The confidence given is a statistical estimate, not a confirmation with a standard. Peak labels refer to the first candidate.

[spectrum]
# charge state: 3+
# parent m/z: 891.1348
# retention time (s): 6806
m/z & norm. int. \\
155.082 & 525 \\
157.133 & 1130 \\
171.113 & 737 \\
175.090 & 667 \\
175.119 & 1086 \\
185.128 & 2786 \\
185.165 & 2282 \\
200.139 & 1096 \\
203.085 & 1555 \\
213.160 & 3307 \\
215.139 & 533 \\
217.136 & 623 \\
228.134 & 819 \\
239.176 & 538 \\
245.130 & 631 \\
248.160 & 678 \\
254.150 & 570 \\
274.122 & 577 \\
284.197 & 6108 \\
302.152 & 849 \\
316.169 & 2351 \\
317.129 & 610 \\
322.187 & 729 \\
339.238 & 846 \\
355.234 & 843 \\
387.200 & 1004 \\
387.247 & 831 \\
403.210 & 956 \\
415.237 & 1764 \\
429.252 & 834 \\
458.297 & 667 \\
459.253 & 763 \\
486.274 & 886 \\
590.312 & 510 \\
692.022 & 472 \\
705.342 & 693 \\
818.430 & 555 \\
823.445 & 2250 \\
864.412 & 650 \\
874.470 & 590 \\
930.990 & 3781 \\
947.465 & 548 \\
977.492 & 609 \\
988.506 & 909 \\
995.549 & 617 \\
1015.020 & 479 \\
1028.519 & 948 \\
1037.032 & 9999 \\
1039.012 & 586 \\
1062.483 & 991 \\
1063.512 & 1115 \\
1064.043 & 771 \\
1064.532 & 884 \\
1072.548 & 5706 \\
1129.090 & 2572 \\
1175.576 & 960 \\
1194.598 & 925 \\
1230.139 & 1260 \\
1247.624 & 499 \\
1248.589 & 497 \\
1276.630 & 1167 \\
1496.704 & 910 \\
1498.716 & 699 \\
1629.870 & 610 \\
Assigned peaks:
VA internal: 171.113
AM-CO internal: 175.090
y1: 175.119
a2: 185.165
AM internal: 203.085
b2: 213.160
MI-CO internal: 217.136
MI internal: 245.130
b3: 284.197
VAM internal: 302.152
AMI internal: 316.169
LGLA internal: 355.234
y3: 403.210
b4: 415.237
y15++: 823.445
y17++: 930.990
y18++: 988.506
y19-NH3++: 1028.519
y19++: 1037.032
y20-NH3++: 1064.043
y20++: 1072.548
y21++: 1129.090
y23++: 1230.139
Proposed sequence: LVAMIAPDNTPSLGLAQSLGYRPMR
Match probability: 0.90
Could also be: none
Calculated mass: 2670.3986 Da; Explained intensity: 62%; Bond coverage: 10 of 24; Taxon: Ruegeria pomeroyi; Observed mass: 2670.383 Da
Likely co-fragmented peptide: LAVGYTLDELDNDITK (2+), giving b2 185.128, y2 248.160, y5 590.312, y6 705.342, y7 818.430, y8 947.465, y10 1175.576, y11 1276.630, y13 1496.704

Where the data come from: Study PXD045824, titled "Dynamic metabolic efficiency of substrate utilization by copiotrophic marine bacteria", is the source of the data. Organisms in this study: Alteromonas macleodii and Ruegeria pomeroyi DSS-3. Sample details: strain: DSS-3; material: cells; medium: glucose + acetate. The protease here was trypsin. Tandem mass spectra were obtained on Orbitrap Fusion.